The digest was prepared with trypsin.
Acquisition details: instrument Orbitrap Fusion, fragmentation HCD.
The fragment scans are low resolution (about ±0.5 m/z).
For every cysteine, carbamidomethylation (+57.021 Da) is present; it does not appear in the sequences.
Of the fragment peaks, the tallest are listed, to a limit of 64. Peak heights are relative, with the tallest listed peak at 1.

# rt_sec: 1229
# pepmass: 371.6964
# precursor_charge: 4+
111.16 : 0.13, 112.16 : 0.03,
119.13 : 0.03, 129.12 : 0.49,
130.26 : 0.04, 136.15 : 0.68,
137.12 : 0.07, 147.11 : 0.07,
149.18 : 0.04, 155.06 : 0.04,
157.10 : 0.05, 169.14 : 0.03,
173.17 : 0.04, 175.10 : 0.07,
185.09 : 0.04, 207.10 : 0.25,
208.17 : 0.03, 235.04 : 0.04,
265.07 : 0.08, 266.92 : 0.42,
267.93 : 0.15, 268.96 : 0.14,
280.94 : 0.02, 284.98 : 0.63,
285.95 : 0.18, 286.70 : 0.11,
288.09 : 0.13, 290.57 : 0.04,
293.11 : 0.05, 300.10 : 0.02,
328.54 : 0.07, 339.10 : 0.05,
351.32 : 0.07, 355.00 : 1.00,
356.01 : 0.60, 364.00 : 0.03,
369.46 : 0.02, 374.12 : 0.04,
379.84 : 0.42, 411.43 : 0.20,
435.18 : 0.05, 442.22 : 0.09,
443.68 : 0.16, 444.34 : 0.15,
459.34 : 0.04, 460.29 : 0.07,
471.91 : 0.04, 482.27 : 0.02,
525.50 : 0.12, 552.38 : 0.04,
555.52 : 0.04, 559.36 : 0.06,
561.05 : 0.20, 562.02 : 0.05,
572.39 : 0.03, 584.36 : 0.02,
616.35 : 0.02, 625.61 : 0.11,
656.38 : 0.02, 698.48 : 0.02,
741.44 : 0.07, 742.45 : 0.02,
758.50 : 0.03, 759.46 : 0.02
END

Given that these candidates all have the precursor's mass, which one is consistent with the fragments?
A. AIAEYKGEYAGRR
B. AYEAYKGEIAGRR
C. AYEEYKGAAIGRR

B

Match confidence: near certain, 99%
Peak identities: Imm-Y 136.15, y1+ 175.10, a2+ 207.10, b2+ 235.04, y6++ 351.32, y7++ 379.84, b4+ 435.18, y4-NH3+ 442.22, y8++ 443.68, y4+ 459.34, y9++ 525.50, y10++ 561.05, y5+ 572.39, y11++ 625.61, y7+ 758.50, y7+ isotope 759.46